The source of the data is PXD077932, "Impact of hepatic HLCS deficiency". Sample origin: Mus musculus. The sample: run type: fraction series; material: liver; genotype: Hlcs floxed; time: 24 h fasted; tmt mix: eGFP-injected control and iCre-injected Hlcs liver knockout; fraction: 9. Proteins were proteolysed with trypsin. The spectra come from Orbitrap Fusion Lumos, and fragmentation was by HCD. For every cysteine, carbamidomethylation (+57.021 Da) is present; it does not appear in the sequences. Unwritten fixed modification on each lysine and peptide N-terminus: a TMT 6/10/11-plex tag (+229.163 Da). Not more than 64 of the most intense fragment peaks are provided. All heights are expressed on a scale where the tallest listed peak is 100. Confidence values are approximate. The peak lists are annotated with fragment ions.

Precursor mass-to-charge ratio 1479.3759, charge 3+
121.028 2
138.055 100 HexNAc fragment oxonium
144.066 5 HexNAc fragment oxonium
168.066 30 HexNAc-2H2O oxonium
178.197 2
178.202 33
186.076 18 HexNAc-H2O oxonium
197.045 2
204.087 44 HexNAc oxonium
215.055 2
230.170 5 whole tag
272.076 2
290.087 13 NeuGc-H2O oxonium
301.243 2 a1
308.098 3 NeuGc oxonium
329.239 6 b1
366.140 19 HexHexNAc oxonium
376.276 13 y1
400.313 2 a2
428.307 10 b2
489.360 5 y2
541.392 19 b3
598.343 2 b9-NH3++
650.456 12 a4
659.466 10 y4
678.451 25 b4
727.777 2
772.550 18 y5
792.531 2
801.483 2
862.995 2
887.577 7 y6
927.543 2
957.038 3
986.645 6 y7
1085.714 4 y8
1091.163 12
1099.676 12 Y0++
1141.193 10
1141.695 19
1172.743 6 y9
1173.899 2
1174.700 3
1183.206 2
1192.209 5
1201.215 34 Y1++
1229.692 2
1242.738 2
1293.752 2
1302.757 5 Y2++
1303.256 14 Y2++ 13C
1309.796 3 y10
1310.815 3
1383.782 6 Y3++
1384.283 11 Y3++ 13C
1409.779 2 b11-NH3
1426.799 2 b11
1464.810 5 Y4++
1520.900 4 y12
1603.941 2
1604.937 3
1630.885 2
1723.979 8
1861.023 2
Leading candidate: VVLHPN(HexNAc4Hex5NeuGc2)HSVVDIGLIK via the M+1 peak
Confidence in the match: fairly high, 90%
Mods: an N-glycan of composition HexNAc4Hex5NeuGc2 on N6
Matched intensity: 78%
From protein: Haptoglobin (Hp, Q61646)
Protein's organism: Mus musculus
Order not fixed by the main ion series: P5-N6, G13-L14